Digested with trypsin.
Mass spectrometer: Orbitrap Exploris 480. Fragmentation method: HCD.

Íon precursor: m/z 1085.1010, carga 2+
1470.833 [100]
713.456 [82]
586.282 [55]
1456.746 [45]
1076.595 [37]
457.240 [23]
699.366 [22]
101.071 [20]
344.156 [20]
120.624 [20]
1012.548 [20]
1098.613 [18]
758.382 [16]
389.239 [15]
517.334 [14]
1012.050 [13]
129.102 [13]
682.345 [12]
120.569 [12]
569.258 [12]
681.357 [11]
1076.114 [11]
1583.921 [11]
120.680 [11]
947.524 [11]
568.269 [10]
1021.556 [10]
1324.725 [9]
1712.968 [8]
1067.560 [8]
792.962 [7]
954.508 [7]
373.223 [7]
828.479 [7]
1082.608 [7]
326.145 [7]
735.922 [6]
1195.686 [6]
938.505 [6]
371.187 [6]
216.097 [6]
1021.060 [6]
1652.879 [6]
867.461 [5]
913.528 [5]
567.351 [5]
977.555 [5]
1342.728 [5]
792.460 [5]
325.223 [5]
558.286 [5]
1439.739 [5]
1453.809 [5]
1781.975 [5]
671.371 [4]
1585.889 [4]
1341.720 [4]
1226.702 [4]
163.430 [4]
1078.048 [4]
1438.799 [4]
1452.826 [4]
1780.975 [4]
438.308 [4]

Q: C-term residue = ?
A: K (lysine).

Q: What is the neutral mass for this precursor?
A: 2168.187 Da, from (m/z − 1.00728) × 2.

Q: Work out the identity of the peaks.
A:
ion	m/z
y3 +LEK	389.239
y4 +K	517.334
y6 +PV	713.456
y7 +D	828.479
y10 +GNV	1098.613
y11 +K	1226.702
y13 +PF	1470.833
y13(2+)	735.922
y14 +I	1583.921
y14(2+)	792.460
y15 +E	1712.968
y16(2+) +L	913.528
y17(2+) +Q	977.555
b2 +NT	216.097
b3 +Q	344.156
b4 +L	457.240
b5 +E	586.282
b6 +I	699.366
b12	1341.720
b12(2+)	671.371
b13 +D	1456.746
b15 +PV	1652.879
b16 +K	1780.975
b17(2+) +L	947.524
b18(2+) +E	1012.050
y1-H2O	129.102
y13-H2O	1452.826
y13-NH3	1453.809
b3-H2O	326.145
b5-H2O	568.269
b5-NH3	569.258
b6-H2O	681.357
b6-NH3	682.345
b17-H2O(2+)	938.505
a5	558.286
p-NH3(2+)	1076.595
internal PVK	325.223
internal PFK	373.223
internal PVKL	438.308
internal PVKLE	567.351
immonium Q	101.071
y14(2+)+i	792.962
b18(2+)+i	1012.548
b12+i	1342.728
b16+i	1781.975

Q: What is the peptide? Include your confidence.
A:
1. NTQLEIPFKGNVDPVKLEK, probability 99%

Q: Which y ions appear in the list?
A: y3, y4, y6, y7, y10, y11, y13, y14, y15, y16 and y17.